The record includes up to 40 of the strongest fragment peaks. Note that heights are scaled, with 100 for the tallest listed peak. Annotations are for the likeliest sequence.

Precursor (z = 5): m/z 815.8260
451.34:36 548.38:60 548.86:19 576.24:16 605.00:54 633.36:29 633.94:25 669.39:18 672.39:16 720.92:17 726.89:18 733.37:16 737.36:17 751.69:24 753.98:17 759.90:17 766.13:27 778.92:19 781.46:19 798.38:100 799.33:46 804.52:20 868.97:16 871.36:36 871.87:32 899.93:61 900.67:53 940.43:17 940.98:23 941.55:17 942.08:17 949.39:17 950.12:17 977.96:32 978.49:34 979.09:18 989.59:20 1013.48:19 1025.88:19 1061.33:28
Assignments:
y7^2 548.38
y5 576.24
y8^2 or b9^2 605.00
y9^2 633.36
b5-NH3 804.52
y13^2 871.36
y14^2 899.93
y16^2 977.96
y17^2 1013.48
b17^2 1025.88
b18^2 1061.33
Match: (tmtpro)-NMITGTSQADC(cam)AVLIVAAGVGEFEAGISK(tmtpro)N(deam)GQTR (confidence 75%)
Precursor neutral mass: 4074.094 Da

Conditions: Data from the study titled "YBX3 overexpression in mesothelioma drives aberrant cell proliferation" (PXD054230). The sample was prepared from Homo sapiens. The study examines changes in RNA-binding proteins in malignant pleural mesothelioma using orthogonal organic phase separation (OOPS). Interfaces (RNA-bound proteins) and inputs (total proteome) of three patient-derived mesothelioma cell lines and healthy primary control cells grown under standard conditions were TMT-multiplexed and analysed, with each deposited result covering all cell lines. Experimental condition: material: cultured cells; mixed conditions: mesothelioma patient-derived cell lines 7T, 8T, 13T and healthy primary control cells. Digested with trypsin. Instrument and fragmentation method: Orbitrap Fusion Lumos, CID. Low-resolution MS/MS; allow 0.5 m/z on fragment masses.